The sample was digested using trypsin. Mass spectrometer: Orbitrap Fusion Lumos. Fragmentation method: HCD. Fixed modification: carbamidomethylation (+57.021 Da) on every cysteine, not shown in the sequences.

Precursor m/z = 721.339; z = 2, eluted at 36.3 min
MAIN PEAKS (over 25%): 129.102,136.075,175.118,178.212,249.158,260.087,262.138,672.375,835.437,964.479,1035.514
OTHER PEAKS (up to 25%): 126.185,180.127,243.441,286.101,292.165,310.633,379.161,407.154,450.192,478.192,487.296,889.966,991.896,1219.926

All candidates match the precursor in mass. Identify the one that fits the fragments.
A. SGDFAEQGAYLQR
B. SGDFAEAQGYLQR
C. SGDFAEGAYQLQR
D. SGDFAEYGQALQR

SGDFAEYGQALQR, candidate D.

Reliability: very strong
Identified fragments:
mz,ion
136.075,immonium Y
175.118,y1
260.087,b3
379.161,a4
407.154,b4
478.192,b5
487.296,y4
672.375,y6
835.437,y7
964.479,y8
1035.514,y9